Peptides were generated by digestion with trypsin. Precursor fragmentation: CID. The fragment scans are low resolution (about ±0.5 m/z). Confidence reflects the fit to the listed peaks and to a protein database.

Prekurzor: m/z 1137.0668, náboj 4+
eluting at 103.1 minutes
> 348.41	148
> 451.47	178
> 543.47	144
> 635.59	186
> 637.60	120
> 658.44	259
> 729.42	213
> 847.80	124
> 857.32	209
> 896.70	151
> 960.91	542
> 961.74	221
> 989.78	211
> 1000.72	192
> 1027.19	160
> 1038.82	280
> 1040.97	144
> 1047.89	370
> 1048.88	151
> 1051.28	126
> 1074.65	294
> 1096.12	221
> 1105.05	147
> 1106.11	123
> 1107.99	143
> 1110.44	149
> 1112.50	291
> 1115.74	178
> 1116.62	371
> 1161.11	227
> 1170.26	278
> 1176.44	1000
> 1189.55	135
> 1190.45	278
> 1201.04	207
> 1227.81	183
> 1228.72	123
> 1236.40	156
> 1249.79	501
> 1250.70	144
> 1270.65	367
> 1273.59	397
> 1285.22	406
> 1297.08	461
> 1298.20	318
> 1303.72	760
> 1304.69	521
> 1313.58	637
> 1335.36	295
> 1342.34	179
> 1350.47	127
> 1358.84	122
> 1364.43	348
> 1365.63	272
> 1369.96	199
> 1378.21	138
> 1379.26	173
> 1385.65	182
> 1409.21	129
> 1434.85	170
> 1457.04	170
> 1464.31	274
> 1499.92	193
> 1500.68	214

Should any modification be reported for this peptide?
Yes - a TMTpro tag on the N-terminus, trioxidation on C1 and a TMTpro tag on K37.

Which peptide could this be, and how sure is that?
[+304.2071]-C[+47.9847]SDAAGYPHATHDLEGPPLDAYSIQGQHTISPLDLAK[+304.2071] (very likely)

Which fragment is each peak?
y1 at 451.47, b2 at 543.47, y3 at 635.59, b3 at 658.44, b4 at 729.42, b14++ at 896.70, y6 at 960.91, y6 isotope at 961.74, b16++ at 989.78, y26+++ at 1040.97, y7 at 1047.89, y7 isotope at 1048.88, y27+++ at 1074.65, y8 at 1161.11, y30+++ at 1176.44, b20++ at 1201.04, b21++ or y20++ at 1236.40, y32+++ at 1249.79, y34+++ at 1297.08, y22++ at 1313.58, y35+++ at 1335.36, b35+++ at 1342.34, y36+++ at 1364.43, y23++ at 1378.21

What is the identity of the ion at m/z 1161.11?
m/z 1161.11 is y8: the last 8 residues (ISPLDLAK), charge 1+.

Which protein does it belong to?
Poly(rC)-binding protein 1 (PCBP1, Q15365), residues 201 to 237.